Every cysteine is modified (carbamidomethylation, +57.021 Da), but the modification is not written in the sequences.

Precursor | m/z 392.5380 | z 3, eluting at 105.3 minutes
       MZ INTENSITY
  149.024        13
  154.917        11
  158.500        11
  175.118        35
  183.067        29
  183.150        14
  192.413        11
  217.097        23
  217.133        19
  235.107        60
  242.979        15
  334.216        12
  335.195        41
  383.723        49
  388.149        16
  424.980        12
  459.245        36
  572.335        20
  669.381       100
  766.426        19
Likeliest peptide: FDFPPIFHR - confident
Modified residues: none
Chemical formula: C59H78N14O12
Calculated monoisotopic mass: 1174.5924 Da
Precursor error: -0.2 ppm
Backbone bonds with an ion: 5 of 8
Observed mass: 1174.592 Da
Fragment annotation: 175.12 [y1]; 459.25 [y3]; 572.34 [y4]; 669.38 [y5]; 335.20 [y5²⁺]; 766.43 [y6]; 383.72 [y6²⁺]; 235.11 [a2]

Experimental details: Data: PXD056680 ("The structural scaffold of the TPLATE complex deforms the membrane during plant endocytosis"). The specimen is from Arabidopsis thaliana. For digestion, trypsin was used.